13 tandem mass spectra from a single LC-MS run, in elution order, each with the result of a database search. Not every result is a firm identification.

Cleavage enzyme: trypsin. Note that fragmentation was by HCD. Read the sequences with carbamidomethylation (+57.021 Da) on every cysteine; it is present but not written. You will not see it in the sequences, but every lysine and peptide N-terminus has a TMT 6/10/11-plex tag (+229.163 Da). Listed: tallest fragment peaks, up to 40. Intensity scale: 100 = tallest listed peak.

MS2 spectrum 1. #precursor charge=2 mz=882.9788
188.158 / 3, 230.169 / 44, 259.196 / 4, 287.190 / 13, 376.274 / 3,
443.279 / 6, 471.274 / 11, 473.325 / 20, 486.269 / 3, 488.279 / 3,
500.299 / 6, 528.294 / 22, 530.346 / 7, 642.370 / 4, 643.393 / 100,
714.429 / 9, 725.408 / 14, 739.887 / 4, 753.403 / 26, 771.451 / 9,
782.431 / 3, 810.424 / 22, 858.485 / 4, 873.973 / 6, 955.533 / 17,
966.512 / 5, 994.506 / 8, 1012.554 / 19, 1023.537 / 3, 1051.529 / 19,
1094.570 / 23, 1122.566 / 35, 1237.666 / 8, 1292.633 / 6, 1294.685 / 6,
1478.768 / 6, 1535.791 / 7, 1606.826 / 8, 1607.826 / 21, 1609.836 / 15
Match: GPSGPQGPSGAP(ox)GPK
Confidence: 90%
Monoisotopic mass: 1763.9572 Da | Mass error: -8.0 ppm | Matched intensity: 88% | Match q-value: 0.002
Fragment assignments: 376.274: y1 +K, 473.325: y2 +P, 530.346: y3 +G, 643.393: y4 +P(ox), 714.429: y5 +A, 771.451: y6 +G, 858.485: y7 +S, 955.533: y8 +P, 1012.554: y9 +G, 1237.666: y11 +PQ, 1294.685: y12 +G, 1478.768: y14 +PS, 739.887: y14²⁺, 287.190: b1 +G, 471.274: b3 +PS, 528.294: b4 +G, 753.403: b6 +PQ, 810.424: b7 +G, 994.506: b9 +PS, 1051.529: b10 +G, 1122.566: b11 +A, 1292.633: b13 +P(ox)G, 259.196: a1, 443.279: a3, 500.299: a4, 725.408: a6, 782.431: a7, 966.512: a9, 1023.537: a10, 1094.570: a11, 873.973: precursor-H2O²⁺, 230.169: intact tag

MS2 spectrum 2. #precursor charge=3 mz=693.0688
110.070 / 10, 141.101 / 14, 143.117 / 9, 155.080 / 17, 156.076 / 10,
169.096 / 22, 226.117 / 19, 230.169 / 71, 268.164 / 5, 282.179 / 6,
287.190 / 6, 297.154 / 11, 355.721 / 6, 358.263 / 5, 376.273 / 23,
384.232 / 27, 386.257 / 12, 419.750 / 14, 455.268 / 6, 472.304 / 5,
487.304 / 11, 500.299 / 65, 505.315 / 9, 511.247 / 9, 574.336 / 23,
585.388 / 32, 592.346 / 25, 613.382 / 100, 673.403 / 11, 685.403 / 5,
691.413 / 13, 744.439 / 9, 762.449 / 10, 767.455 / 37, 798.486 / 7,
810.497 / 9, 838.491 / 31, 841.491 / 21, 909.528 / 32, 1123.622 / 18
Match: no confident match

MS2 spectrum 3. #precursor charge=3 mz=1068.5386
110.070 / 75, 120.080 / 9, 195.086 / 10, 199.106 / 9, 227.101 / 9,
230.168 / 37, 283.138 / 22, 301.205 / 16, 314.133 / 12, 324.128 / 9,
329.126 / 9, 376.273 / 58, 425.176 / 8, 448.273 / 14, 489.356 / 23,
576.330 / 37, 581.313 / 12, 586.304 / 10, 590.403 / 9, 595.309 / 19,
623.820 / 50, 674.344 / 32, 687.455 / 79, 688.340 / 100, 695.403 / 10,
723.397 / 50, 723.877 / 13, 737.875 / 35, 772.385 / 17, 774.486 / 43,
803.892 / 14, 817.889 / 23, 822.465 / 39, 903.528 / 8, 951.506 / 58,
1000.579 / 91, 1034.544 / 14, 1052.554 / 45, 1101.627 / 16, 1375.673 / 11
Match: AFQFVETHGEVCPANWTPESPTIK
Confidence: 99%
Monoisotopic mass: 3202.6163 Da | Mass error: -7.0 ppm | Matched intensity: 92% | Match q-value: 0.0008
Fragment assignments: 376.273: y1 +K, 489.356: y2 +I, 590.403: y3 +T, 687.455: y4 +P, 774.486: y5 +S, 903.528: y6 +E, 1000.579: y7 +P, 1101.627: y8 +T, 301.205: b1 +A, 448.273: b2 +F, 576.330: b3 +Q, 723.397: b4 +F, 822.465: b5 +V, 951.506: b6 +E, 1052.554: b7 +T, 595.309: b8²⁺ +H, 623.820: b9²⁺ +G, 1375.673: b10 +E, 688.340: b10²⁺, 737.875: b11²⁺ +V, 817.889: b12²⁺ +C, 1034.544: b7-H2O, 586.304: b8-H2O²⁺, 695.403: a4, 195.086: internal-HG, 199.106: internal-TP, 227.101: internal-PE, 283.138: internal-PAN, 314.133: internal-PES, 324.128: internal-HGE, 329.126: internal-CPA, 425.176: internal-ETHG, 110.070: Imm-H, 120.080: Imm-F, 230.168: intact tag

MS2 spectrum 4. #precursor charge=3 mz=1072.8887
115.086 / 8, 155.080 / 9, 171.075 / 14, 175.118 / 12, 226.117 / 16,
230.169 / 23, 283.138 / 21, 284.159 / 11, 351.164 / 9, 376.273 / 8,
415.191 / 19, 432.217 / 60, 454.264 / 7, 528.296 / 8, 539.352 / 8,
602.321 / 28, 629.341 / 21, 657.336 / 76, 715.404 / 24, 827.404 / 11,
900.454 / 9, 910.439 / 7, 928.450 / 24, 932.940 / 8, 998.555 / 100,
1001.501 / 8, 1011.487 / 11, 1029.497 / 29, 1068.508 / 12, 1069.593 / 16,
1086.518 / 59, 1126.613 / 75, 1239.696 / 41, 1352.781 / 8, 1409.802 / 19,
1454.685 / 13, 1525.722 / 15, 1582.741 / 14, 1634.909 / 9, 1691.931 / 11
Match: GPSGEP(ox)GTTGPP(ox)GTAGPQGLLGAP(ox)GILGLP(ox)GSR
Confidence: 70%
Alternatives: none of these, probability 30%
Fragment assignments: 175.118: y1 +R, 432.217: y4 +P(ox)GS, 602.321: y6 +GL, 715.404: y7 +L, 998.555: y10 +P(ox)GI, 1069.593: y11 +A, 1126.613: y12 +G, 1239.696: y13 +L, 1352.781: y14 +L, 1409.802: y15 +G, 1634.909: y17 +PQ, 1691.931: y18 +G, 528.296: b4, 657.336: b5 +E, 827.404: b7 +P(ox)G, 928.450: b8 +T, 1029.497: b9 +T, 1086.518: b10 +G, 1454.685: b14, 1525.722: b15 +A, 1582.741: b16 +G, 415.191: y4-NH3, 910.439: b8-H2O, 1011.487: b9-H2O, 1068.508: b10-H2O, 629.341: a5, 900.454: a8, 1001.501: a9, 155.080: internal-GP, 171.075: internal-P(ox)G, 226.117: internal-PQ, 283.138: internal-GPQ, 284.159: internal-P(ox)GI, 454.264: internal-P(ox)GILG, 230.169: intact tag

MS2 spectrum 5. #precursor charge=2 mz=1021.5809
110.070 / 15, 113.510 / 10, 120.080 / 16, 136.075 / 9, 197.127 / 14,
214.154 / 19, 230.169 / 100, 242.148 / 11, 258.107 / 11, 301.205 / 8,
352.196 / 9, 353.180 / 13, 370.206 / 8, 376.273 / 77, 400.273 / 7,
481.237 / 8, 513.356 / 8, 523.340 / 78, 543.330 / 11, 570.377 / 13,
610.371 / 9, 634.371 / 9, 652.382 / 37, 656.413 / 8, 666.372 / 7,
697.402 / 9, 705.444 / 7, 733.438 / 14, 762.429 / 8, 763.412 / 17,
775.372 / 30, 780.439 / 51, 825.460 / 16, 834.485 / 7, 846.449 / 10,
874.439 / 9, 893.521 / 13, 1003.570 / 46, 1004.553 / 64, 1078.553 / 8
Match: not identified

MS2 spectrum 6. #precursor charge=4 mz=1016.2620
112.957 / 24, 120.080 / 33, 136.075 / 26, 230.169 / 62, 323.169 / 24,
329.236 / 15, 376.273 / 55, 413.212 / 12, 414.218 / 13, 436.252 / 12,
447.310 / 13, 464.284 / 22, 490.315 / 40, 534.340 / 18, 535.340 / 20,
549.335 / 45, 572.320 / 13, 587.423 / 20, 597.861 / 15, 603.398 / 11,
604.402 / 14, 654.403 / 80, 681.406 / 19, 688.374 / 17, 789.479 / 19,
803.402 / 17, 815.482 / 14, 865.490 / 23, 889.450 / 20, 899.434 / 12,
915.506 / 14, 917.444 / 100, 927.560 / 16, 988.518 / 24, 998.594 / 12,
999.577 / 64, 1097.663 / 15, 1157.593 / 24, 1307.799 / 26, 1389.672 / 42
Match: KPQN(deam)GIPLPPQIFNEEQYCGDFDSFFSAK
Confidence: 80%
Alternatives: KPQ(deam)NGIPLPPQIFNEEQYCGDFDSFFSAK, probability 5%
Fragment assignments (top candidate): 376.273: y1 +K, 447.310: y2 +A, 534.340: y3 +S, 681.406: y4 +F, 915.506: y6 +SF, 587.423: b1 +K, 927.560: b4 +PQN(deam), 464.284: b4²⁺, 1097.663: b6 +GI, 549.335: b6²⁺, 597.861: b7²⁺ +P, 1307.799: b8 +L, 654.403: b8²⁺, 815.482: b11²⁺ +PPQ, 323.169: internal-PPQ, 436.252: internal-LPPQ, 120.080: Imm-F, 136.075: Imm-Y, 230.169: intact tag

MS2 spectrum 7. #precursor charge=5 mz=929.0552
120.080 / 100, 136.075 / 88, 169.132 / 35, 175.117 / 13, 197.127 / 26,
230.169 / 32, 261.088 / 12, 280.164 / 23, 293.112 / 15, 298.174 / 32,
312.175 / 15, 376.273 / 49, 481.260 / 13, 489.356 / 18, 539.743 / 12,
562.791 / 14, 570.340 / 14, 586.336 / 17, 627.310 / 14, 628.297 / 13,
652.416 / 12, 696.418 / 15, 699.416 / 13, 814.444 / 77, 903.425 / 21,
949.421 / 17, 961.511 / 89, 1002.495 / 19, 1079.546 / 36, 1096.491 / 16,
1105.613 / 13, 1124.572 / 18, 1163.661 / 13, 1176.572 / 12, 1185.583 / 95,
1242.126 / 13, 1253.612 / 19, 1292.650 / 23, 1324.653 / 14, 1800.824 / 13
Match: LNEIDFYEAFMEEPVTIPDKPNSEEEIVSFVEEHR with an M+1 precursor
Confidence: 90%
Monoisotopic mass: 4639.2722 Da | Matched intensity: 80% | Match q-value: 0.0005
Fragment assignments: 175.117: y1 +R, 312.175: y2 +H, 903.425: y7, 1002.495: y8 +V, 1800.824: y15, 1079.546: y16²⁺ +K, 1185.583: y18²⁺ +PD, 1242.126: y19²⁺ +I, 1292.650: y20²⁺ +T, 586.336: b3 +LNE, 699.416: b4 +I, 814.444: b5 +D, 961.511: b6 +F, 1124.572: b7 +Y, 1253.612: b8 +E, 1324.653: b9 +A, 1176.572: y18-H2O²⁺, 169.132: internal-PV-CO, 197.127: internal-PV, 261.088: internal-ME, 280.164: internal-PVT-H2O, 293.112: internal-YE, 298.174: internal-PVT, 570.340: internal-PDK, 120.080: Imm-F, 136.075: Imm-Y, 230.169: intact tag

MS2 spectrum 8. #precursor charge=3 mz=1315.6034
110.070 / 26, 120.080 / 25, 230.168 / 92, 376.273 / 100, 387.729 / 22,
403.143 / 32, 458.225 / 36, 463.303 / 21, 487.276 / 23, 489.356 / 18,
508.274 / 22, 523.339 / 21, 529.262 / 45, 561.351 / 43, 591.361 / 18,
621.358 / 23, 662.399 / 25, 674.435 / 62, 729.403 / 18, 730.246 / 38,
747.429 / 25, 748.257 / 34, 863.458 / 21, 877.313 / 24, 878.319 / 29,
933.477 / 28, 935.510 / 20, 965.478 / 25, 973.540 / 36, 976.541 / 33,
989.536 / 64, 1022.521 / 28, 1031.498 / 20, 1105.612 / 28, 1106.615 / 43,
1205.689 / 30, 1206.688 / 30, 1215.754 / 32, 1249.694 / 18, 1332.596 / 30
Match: FMLNGALTIGTM(ox)DGANVEMAEEAGEDNFFIFGMR with an M+1 precursor
Confidence: 35%
Alternatives: FMLNGALTIGTMDGANVEM(ox)AEEAGEDNFFIFGMR with an M+1 precursor, probability 25%; none of these, probability 40%
Fragment assignments (top candidate): 1031.498: y8, 1332.596: y11 +GED, 508.274: b2 +FM, 621.358: b3 +L, 863.458: b6 +NGA, 976.541: b7 +L, 120.080: Imm-F, 230.168: intact tag

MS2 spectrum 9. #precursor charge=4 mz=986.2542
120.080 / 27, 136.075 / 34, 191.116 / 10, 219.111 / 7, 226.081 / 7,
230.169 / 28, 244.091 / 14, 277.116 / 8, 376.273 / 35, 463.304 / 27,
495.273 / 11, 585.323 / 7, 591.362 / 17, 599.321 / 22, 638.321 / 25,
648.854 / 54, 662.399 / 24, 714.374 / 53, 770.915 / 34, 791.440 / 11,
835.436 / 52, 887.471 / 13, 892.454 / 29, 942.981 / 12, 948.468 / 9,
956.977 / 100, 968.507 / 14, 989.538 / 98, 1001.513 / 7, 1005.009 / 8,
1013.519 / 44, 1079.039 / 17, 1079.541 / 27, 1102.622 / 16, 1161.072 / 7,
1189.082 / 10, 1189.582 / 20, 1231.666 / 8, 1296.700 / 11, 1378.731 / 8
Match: SAIRDDNPVVMLENELM(ox)YGVAFELPTEAQSK with an M+1 precursor
Confidence: 99%
Monoisotopic mass: 3940.0004 Da | Matched intensity: 88% | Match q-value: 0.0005
Fragment assignments: 376.273: y1 +K, 463.304: y2 +S, 591.362: y3 +Q, 662.399: y4 +A, 791.440: y5 +E, 989.538: y7 +PT, 495.273: y7²⁺, 1102.622: y8 +L, 1231.666: y9 +E, 1378.731: y10 +F, 1079.541: y17²⁺, 887.471: b6, 1001.513: b7 +N, 599.321: b9²⁺ +PV, 1296.700: b10 +V, 648.854: b10²⁺, 714.374: b11²⁺ +M, 770.915: b12²⁺ +L, 835.436: b13²⁺ +E, 892.454: b14²⁺ +N, 956.977: b15²⁺ +E, 1013.519: b16²⁺ +L, 948.468: b15-NH3²⁺, 1005.009: b16-NH3²⁺, 191.116: internal-AF-CO, 219.111: internal-AF, 226.081: internal-EN-H2O, 244.091: internal-EN, 277.116: internal-FE, 120.080: Imm-F, 136.075: Imm-Y, 230.169: intact tag

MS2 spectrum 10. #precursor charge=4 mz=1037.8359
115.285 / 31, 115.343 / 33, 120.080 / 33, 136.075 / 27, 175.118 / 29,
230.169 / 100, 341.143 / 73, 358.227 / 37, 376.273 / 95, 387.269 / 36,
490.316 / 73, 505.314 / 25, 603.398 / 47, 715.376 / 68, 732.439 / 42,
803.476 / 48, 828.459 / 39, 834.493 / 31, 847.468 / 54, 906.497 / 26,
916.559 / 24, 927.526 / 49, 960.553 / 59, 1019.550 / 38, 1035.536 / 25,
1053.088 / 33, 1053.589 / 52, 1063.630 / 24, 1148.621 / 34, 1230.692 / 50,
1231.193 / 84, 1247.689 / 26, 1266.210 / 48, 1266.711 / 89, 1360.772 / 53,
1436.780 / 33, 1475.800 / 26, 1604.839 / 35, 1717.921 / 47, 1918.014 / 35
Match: LFVEEIPVEIIRPPQDILEAPGADVIFLAELNK with an M+2 precursor
Confidence: 90%
Monoisotopic mass: 4145.3434 Da | Matched intensity: 58% | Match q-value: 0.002
Fragment assignments: 376.273: y1 +K, 603.398: y3 +LN, 732.439: y4 +E, 803.476: y5 +A, 916.559: y6 +L, 1063.630: y7 +F, 490.316: b2 +LF, 847.468: b5 +VEE, 960.553: b6 +I, 834.493: b12²⁺, 1053.088: b16²⁺, 1230.692: b19²⁺ +ILE, 1266.210: b20²⁺ +A, 341.143: internal-PQD, 120.080: Imm-F, 230.169: intact tag, 1053.589: b16²⁺+i, 1231.193: b19²⁺+i, 1266.711: b20²⁺+i

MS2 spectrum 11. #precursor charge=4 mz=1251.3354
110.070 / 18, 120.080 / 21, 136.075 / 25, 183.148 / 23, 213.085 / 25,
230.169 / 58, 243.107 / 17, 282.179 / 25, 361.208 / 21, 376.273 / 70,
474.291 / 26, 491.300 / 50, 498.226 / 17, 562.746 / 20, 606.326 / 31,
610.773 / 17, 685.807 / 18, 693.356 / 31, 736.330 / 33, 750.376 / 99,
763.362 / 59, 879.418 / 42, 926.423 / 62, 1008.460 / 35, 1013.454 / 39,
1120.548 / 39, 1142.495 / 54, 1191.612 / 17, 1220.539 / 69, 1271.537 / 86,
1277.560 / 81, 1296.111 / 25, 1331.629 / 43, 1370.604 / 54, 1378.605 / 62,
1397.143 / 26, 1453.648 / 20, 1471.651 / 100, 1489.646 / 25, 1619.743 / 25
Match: MICEYSEEVTPIAVEMTQHLAMTFNQVIQTGPDEEGSDDK with an M+1 precursor
Confidence: 98%
Monoisotopic mass: 5000.3481 Da | Matched intensity: 90% | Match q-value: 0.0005
Fragment assignments: 376.273: y1 +K, 491.300: y2 +D, 606.326: y3 +D, 693.356: y4 +S, 750.376: y5 +G, 879.418: y6 +E, 1008.460: y7 +E, 1220.539: y9 +PD, 610.773: y9²⁺, 1277.560: y10 +G, 1378.605: y11 +T, 1619.743: y13 +IQ, 361.208: b1 +M, 474.291: b2 +I, 763.362: b4 +CE, 926.423: b5 +Y, 1013.454: b6 +S, 1142.495: b7 +E, 1271.537: b8 +E, 1370.604: b9 +V, 1471.651: b10 +T, 1296.111: b20²⁺, 1331.629: b21²⁺ +A, 1397.143: b22²⁺ +M, 1489.646: y12-NH3, 1453.648: b10-H2O, 213.085: internal-PD, 243.107: internal-NQ, 282.179: internal-PIA, 110.070: Imm-H, 120.080: Imm-F, 136.075: Imm-Y, 230.169: intact tag

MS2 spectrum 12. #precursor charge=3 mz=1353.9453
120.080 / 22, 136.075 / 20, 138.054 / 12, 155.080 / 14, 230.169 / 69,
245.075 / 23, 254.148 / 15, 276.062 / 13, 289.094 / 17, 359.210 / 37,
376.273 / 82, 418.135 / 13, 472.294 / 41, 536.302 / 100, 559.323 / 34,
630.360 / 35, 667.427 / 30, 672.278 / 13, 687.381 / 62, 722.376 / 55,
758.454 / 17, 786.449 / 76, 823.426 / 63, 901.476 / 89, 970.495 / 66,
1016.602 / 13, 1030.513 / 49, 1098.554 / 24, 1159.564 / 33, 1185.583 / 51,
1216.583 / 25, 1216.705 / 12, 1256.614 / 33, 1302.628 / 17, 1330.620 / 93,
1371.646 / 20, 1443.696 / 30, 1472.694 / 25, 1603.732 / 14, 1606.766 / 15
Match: EISAGVDEEGNIYLGFDCQEMTDASQFTWCK with an M+1 precursor
Confidence: 98%
Monoisotopic mass: 4057.8426 Da | Matched intensity: 93% | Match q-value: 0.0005
Fragment assignments: 376.273: y1 +K, 536.302: y2 +C, 722.376: y3 +W, 823.426: y4 +T, 970.495: y5 +F, 1098.554: y6 +Q, 1185.583: y7 +S, 1256.614: y8 +A, 1371.646: y9 +D, 1472.694: y10 +T, 1603.732: y11 +M, 359.210: b1 +E, 472.294: b2 +I, 559.323: b3 +S, 630.360: b4 +A, 687.381: b5 +G, 786.449: b6 +V, 901.476: b7 +D, 1030.513: b8 +E, 1159.564: b9 +E, 1216.583: b10 +G, 1330.620: b11 +N, 1443.696: b12 +I, 1606.766: b13 +Y, 758.454: a6, 1302.628: a11, 245.075: internal-DE, 276.062: internal-DC, 289.094: internal-CQ, 418.135: internal-CQE, 120.080: Imm-F, 136.075: Imm-Y, 230.169: intact tag

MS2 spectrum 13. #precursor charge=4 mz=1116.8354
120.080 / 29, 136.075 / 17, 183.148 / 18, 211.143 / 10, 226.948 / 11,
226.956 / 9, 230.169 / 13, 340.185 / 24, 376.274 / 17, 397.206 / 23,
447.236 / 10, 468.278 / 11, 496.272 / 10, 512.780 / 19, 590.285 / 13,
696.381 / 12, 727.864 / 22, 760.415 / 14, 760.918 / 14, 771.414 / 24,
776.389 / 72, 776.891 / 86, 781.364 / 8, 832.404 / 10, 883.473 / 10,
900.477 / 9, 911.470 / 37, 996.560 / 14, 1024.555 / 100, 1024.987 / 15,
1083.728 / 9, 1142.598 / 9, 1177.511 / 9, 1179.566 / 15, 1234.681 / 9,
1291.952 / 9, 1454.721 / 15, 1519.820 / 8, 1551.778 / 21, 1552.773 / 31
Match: GSGPPAGSALPIEGVILSLQDLIGYFEPPSEELQHEEK with an M+2 precursor
Confidence: 60%
Alternatives: none of these, probability 40%
Fragment assignments: 376.274: y1 +K, 771.414: y4 +HEE, 1454.721: y10, 727.864: y10²⁺, 1551.778: y11 +P, 776.389: y11²⁺, 696.381: b6, 911.470: b9 +GSA, 1024.555: b10 +L, 1234.681: b12 +PI, 1519.820: b15 +EGV, 832.404: y12-NH3²⁺, 883.473: a9, 996.560: a10, 183.148: internal-LP-CO, 211.143: internal-LP, 340.185: internal-PIE, 397.206: internal-PIEG, 496.272: internal-PIEGV, 120.080: Imm-F, 136.075: Imm-Y, 230.169: intact tag, 776.891: y11²⁺+i, 1552.773: y11+i